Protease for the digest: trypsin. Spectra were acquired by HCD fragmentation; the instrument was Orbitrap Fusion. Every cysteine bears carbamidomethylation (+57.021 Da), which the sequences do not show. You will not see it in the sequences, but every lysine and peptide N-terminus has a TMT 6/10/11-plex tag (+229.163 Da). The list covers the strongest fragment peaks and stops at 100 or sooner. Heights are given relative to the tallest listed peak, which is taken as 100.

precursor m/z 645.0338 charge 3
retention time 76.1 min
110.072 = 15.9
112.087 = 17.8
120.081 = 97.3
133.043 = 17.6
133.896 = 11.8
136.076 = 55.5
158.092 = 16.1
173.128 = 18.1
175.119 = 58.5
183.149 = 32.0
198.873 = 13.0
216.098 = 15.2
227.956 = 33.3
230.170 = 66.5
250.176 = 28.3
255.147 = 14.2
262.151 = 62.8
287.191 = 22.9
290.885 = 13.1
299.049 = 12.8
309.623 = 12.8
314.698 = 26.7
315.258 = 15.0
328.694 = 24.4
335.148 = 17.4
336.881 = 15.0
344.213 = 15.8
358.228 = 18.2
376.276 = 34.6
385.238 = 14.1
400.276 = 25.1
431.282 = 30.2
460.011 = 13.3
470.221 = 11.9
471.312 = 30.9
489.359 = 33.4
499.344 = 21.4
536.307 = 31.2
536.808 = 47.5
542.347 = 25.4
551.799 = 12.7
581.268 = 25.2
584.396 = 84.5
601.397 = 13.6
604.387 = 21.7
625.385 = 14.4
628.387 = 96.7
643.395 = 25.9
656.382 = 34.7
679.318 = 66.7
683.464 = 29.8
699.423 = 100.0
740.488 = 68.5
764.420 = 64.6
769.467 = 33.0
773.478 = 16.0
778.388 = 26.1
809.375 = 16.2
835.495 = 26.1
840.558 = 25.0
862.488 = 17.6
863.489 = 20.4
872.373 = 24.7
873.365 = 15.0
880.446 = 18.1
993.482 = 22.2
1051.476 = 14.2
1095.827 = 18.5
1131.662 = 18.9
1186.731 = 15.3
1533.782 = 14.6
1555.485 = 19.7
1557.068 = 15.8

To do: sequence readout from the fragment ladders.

Precursor at m/z 645.0338 and 3+, hence neutral mass 1932.080 Da.

y ladder from the C-terminus, baseline water + proton = 19.018:
y1 376.276: +357.258 = K(+229.16)
y2 489.359: +113.083 = L/I
y3 604.387: +115.028 = D
y4 764.420: +160.033 = C(+57.02)
Intact peptide (MH+) less the final y ion: 1168.67 = an open gap

Series: b; read from: N-terminus; start: a proton (1.007):
b1 287.191: +286.184 = G with the terminal +229.16
b2 400.276: +113.085 = L/I
b3 499.344: +99.068 = V
b4 628.387: +129.043 = E
b5 699.423: +71.036 = A
b6 862.488: +163.065 = Y

Between the cleavages of b 862.488 and y 764.420, by the precursor mass: 307.19 = an open gap

These singly charged ions give only part of the sequence: GLVEAY<307.19>CDLK. Leu and Ile weigh the same, so both are written L.

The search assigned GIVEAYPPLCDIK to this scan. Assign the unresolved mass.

PPL accounts for the 307.19 gap (calc. 307.190).
Its calculated mass is 1932.080 Da, and the precursor gives 1932.080.

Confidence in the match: 0.99
Assignments:
* 133.043 = Imm-C(cam)
* 136.076 = Imm-Y
* 230.170 = intact tag
* 287.191 = b_1
* 376.276 = y_1
* 400.276 = b_2
* 489.359 = y_2
* 499.344 = b_3
* 536.307 = y_7^2
* 604.387 = y_3
* 628.387 = b_4
* 699.423 = b_5
* 764.420 = y_4
* 862.488 = b_6